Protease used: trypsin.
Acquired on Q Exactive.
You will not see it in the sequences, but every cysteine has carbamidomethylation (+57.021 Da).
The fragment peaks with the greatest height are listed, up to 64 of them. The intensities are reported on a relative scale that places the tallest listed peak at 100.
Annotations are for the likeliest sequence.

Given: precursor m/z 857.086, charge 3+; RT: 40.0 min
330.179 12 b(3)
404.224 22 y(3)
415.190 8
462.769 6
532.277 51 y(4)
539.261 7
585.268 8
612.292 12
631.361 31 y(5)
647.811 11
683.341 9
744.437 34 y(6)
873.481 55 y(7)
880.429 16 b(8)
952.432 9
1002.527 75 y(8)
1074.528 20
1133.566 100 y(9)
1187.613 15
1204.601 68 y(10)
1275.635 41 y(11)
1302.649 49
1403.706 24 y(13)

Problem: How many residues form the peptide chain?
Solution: 25 residues.

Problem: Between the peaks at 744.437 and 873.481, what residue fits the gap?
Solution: Measured gap 129.044 versus residue mass 129.043: a match to glutamate (E).

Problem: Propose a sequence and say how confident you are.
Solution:
* MVVSTYQAASGAGAAAMEELVQQTR (prob. 0.99)

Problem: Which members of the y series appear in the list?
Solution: y3, y4, y5, y6, y7, y8, y9, y10, y11 and y13.

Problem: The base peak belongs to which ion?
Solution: At m/z 1133.566: y(9), corresponding to the last 9 residues (MEELVQQTR), charge 1+.